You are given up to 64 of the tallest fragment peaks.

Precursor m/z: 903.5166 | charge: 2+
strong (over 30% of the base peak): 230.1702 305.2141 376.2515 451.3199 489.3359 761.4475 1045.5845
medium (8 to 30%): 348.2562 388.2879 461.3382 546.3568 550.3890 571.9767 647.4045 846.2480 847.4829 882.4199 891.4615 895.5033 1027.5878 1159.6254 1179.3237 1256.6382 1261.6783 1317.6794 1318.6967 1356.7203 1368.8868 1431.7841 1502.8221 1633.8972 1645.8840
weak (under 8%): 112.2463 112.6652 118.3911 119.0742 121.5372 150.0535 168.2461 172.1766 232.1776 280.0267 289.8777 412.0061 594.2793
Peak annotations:
- y(1), 451.3199
- y(2), 550.3890
- y(5), 847.4829
- y(7), 1045.5845
- y(8), 1159.6254
- b(1), 376.2515
- b(2), 489.3359
- b(3), 546.3568
- b(4), 647.4045
- b(5), 761.4475
- b(10), 1256.6382
- a(1), 348.2562
- a(2), 461.3382
- cleaved tag, 305.2141
Sequence: [+304.2071]-ALGTNPTN[-17.0265]AEVK[+304.2071]
Assignment confidence: moderate
Precursor neutral mass: 1805.019 Da

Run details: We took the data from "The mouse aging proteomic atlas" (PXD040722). The biological material was derived from Mus musculus. Sample conditions: strain: C57BL/6J; genotype: wild type; mixed in run: ages 6, 15, 24 and 30 months. Protease for the digest: trypsin. The instrument in this experiment was Orbitrap Fusion Lumos.